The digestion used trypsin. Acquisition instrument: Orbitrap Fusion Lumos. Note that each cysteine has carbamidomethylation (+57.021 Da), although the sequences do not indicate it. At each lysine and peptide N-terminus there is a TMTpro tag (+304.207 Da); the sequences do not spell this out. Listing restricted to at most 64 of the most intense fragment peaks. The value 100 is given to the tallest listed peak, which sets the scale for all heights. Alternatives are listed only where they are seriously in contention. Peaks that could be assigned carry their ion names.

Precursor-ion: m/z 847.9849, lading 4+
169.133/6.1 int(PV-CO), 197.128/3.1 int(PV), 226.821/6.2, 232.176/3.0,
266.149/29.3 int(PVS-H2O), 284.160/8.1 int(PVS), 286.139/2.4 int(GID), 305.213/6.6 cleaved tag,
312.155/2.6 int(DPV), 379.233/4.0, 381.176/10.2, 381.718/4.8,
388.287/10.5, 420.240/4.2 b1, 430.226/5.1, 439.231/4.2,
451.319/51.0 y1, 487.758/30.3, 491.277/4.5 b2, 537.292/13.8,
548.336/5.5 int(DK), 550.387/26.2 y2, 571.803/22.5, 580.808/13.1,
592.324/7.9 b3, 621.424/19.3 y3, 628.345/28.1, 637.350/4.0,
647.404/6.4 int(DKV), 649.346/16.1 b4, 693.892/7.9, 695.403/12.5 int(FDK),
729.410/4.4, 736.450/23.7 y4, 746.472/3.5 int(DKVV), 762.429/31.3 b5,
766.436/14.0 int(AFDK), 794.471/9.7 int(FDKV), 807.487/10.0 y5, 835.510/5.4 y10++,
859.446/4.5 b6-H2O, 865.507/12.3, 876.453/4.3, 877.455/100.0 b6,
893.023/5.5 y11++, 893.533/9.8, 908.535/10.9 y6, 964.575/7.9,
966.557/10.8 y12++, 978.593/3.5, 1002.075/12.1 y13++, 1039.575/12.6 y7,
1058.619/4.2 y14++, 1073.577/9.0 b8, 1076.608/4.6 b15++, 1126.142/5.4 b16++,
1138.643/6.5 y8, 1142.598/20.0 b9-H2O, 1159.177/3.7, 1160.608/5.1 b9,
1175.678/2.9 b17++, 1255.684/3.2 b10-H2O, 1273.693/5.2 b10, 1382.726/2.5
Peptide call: DATGIDPVSLIAFDKVVMTADAVK (0.99)
Monoisotopic mass: 3387.9145 Da
Explained intensity: 71%
Bond coverage: 22 of 23
Precursor neutral mass: 3387.910 Da
Order not fixed by the main ion series: P7-V8